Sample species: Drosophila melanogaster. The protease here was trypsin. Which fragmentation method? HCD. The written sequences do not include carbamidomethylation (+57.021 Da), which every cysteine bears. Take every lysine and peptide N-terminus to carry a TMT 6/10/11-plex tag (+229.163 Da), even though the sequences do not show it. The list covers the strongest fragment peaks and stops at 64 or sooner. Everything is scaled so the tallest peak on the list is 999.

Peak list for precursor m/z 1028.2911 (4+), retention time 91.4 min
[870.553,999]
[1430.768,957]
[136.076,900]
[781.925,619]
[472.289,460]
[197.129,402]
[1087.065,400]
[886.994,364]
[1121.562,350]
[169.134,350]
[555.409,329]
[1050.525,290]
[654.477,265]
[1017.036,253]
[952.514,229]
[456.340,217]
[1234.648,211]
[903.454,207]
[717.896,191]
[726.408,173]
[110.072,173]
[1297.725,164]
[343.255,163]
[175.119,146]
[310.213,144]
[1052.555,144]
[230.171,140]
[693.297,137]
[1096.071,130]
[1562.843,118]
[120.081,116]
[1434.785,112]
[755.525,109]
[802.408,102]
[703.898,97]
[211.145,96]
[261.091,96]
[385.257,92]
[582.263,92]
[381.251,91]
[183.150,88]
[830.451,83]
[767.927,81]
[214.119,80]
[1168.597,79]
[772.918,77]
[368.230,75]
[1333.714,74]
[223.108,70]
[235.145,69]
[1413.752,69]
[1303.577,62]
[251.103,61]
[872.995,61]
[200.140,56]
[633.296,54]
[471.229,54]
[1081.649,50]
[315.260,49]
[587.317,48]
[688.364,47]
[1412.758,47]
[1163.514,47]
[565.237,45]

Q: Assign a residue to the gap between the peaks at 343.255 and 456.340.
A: Taking the difference yields 113.085, in agreement with leucine or isoleucine (L/I), residue mass 113.084.

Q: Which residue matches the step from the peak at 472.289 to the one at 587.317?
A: Observed difference: 115.028. Matching residue: aspartate (D). Residue mass: 115.027.

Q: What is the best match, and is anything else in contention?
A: LLVVTDPNTDHQPIMEASYVNIPVIAFTNTDSPLR
Posterior probability: 99%
Alternative assignments: none close

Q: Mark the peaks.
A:
H immonium: 110.072
F immonium: 120.081
Y immonium: 136.076
internal PV-CO: 169.134
y1: 175.119
internal PI-CO: 183.150
internal PV: 197.129
internal PI: 211.145
internal VN: 214.119
internal SY-CO: 223.108
intact tag: 230.171
internal SY: 251.103
internal ME: 261.091
internal IPV: 310.213
a1: 315.260
b1: 343.255
y3-NH3: 368.230
internal PVIA: 381.251
y3: 385.257
b2: 456.340
internal PIME: 471.229
y4: 472.289
b3: 555.409
internal PNTDH: 565.237
y5: 587.317
b4: 654.477
y6: 688.364
internal PNTDHQ: 693.297
b11++: 717.896
b5: 755.525
b12-H2O++: 772.918
b12++: 781.925
y7: 802.408
b13++: 830.451
b6: 870.553
b14++: 886.994
y8: 903.454
b15++: 952.514
b16++: 1017.036
y9: 1050.525
b17++: 1052.555
b8: 1081.649
b18-H2O++: 1087.065
b18++: 1096.071
y10: 1121.562
b19-H2O++: 1168.597
y11: 1234.648
b10: 1297.725
y12: 1333.714
y13-H2O: 1412.758
y13-NH3: 1413.752
y13: 1430.768
b11: 1434.785
b12: 1562.843

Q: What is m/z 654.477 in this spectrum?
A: Identity of m/z 654.477: b4 - the first 4 residues (LLVV), charge 1+.

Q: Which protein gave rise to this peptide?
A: Small ribosomal subunit protein uS2 (sta, P38979), residues 121 to 155 (other genes whose proteins hold it: 1).

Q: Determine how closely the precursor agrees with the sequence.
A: The calculated value is m/z 1028.2909, and the resulting error is +0.2 ppm.